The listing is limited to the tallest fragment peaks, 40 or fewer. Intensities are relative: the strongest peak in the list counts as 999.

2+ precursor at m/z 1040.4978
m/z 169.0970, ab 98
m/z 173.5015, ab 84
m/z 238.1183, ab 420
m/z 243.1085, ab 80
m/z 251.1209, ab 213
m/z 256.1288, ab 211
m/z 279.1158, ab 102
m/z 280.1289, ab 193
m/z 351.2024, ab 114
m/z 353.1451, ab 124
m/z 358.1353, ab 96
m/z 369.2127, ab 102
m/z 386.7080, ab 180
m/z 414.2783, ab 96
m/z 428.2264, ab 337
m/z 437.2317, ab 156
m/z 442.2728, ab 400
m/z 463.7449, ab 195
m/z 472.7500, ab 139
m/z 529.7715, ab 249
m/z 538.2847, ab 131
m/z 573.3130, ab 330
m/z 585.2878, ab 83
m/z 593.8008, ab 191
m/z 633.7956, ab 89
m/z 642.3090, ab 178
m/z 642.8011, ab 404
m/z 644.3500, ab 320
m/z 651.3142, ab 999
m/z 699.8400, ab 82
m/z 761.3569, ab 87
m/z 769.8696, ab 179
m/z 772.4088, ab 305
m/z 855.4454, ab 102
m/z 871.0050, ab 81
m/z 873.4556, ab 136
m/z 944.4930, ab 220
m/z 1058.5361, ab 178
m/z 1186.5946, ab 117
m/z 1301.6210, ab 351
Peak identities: 280.1289 y2; 442.2728 b1; 573.3130 b2; 644.3500 b3; 772.4088 b4; 873.4556 b5; 944.4930 b6; 1058.5361 b7; 1186.5946 b8; 593.8008 b8²⁺; 1301.6210 b9; 651.3142 b9²⁺; 699.8400 b10²⁺; 761.3569 y7-H2O; 855.4454 b5-H2O; 585.2878 b8-NH3²⁺; 642.3090 b9-H2O²⁺; 642.8011 b9-NH3²⁺; 769.8696 b12-H2O²⁺; 414.2783 a1; 169.0970 int PA; 238.1183 int PAS-H2O; 243.1085 int NQ; 251.1209 int MF-CO; 256.1288 int PAS; 279.1158 int MF; 358.1353 int NQD; 369.2127 int PASI
Candidate sequences:
* (+304.21)-HMAQTANQDPASIMFN: 99%
Mass error: -1.3 ppm; Explained intensity: 77%; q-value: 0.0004; Protein match: H(+)/Cl(-) exchange transporter 3 (Clcn3, P51792); Residues the ladder does not order: A11-M14, F15-N16

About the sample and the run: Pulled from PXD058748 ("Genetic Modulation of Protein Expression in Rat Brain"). This sample is of Rattus norvegicus origin. Experimental condition: material: whole brain. Protease used: trypsin. Data were collected with HCD fragmentation on Orbitrap Fusion.